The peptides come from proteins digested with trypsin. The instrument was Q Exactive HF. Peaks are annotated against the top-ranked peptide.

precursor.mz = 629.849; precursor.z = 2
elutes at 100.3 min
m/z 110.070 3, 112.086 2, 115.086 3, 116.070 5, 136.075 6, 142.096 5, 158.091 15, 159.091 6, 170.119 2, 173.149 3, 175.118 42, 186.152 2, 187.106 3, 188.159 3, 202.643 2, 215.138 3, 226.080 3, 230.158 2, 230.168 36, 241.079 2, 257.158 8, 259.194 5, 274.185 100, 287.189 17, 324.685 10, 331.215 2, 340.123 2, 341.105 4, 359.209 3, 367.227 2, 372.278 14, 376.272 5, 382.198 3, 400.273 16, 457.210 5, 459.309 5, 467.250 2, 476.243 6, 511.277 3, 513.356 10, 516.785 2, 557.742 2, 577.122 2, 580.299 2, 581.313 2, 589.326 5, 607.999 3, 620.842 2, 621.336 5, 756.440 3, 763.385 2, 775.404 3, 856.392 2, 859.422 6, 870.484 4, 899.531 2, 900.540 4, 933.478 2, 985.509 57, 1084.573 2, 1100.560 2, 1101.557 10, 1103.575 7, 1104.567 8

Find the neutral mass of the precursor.
Neutral mass = 2 × (m/z − 1.00728) = 1257.683 Da.

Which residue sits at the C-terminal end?
The residue is arginine (R).

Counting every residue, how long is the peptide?
Peptide length = 9 residues.

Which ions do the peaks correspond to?
175.118 y1 +R; 274.185 y2 +V; 859.422 y7; 287.189 b1 +[TMT6plex]-G; 400.273 b2 +I; 513.356 b3 +L; 756.440 b5 +DQ; 870.484 b6 +N; 985.509 b7 +D; 1084.573 b8 +V; 158.091 y1-NH3; 257.158 y2-NH3; 259.194 a1; 372.278 a2; 620.842 precursor-H2O++; 621.336 precursor-NH3++; 112.086 immonium R-NH3; 230.168 tag ion

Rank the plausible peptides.
1. [TMT6plex]-GILDQNDVR [very high]

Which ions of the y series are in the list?
y1, y2 and y7.